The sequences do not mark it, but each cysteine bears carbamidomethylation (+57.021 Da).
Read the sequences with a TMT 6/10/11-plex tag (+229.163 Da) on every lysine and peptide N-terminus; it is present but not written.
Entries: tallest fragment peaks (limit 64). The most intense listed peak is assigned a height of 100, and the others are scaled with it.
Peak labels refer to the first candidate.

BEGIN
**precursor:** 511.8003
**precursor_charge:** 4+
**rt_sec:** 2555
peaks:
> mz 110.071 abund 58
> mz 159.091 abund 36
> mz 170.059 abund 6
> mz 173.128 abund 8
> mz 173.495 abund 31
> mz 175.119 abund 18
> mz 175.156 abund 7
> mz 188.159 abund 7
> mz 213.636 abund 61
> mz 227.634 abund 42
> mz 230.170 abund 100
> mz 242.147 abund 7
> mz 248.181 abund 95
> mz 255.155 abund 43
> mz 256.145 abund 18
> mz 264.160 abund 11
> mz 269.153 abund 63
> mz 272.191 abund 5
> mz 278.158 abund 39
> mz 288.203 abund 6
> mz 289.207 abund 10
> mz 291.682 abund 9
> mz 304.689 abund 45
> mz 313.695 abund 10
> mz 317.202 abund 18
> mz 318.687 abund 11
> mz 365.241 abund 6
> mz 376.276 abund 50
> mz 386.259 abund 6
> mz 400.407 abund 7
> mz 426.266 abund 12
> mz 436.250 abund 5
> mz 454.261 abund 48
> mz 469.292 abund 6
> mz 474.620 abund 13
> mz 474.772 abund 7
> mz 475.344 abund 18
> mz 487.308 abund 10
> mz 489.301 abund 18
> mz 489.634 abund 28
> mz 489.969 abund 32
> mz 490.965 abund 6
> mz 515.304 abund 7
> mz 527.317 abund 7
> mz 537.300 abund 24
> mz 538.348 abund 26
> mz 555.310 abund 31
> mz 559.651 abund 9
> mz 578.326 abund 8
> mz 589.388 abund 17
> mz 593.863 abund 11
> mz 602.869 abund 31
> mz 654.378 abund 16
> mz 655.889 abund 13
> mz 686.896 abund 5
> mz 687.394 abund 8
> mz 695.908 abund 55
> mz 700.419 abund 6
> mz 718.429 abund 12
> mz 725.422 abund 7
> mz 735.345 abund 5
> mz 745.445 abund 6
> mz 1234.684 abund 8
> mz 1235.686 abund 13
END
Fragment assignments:
y1: 376.276
y2: 475.344
y3: 589.388
y4: 718.429
y5^2: 538.348
y6^2: 602.869
y7^2: 695.908
y8^2: 745.445
b1: 317.202
b2: 454.261
b2^2: 227.634
b3: 555.310
b3^2: 278.158
b4: 654.378
y4-18: 700.419
y6-18^2: 593.863
y7-17^2: 687.394
b2-18: 436.250
b3-18: 537.300
b3-18^2: 269.153
b4-18^2: 318.687
a1: 289.207
a2: 426.266
a3: 527.317
int. EK: 487.308
immonium H: 110.071
immonium W: 159.091
tag ion: 230.170
Putative peptide: SHTVWEKENVK (99%)
Calculated mass: 2043.1722 Da
Explained intensity: 57%
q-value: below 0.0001
Measured neutral mass: 2043.172 Da
Stretches of unproven order: none

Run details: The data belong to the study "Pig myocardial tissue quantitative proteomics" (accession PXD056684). Sample species: Sus scrofa domesticus. The peptides come from proteins digested with trypsin. MS/MS on Orbitrap Fusion, fragmentation by HCD.